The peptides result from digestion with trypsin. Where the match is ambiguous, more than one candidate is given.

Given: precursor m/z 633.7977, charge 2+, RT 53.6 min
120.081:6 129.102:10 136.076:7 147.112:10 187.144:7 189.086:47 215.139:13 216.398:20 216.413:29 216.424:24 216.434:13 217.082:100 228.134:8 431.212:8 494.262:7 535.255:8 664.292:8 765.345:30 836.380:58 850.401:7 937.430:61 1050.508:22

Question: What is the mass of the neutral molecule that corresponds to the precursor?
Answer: 1265.581 Da, where the mass equals 2 times (m/z − 1.00728).

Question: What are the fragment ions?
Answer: {"217.082": "b(2)", "937.430": "y(8)", "836.380": "y(7)", "189.086": "a(2)", "765.345": "y(6)", "1050.508": "y(9)", "215.139": "int(LT)", "147.112": "y(1)", "129.102": "y(1)-H2O", "664.292": "y(5)", "431.212": "b(4)", "535.255": "y(4)", "187.144": "int(LT-CO)"}

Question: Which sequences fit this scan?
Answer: SELTATEQEMK [firm]

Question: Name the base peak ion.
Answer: For m/z 217.082, the assignment is b(2): the first 2 residues (SE), charge 1+.

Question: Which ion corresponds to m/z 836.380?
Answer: The annotation at m/z 836.380 is y(7), which stands for the last 7 residues (ATEQEMK), charge 1+.

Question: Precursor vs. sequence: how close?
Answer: We calculate m/z 633.7977, so the error is -0.1 ppm.

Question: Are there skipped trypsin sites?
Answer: None present.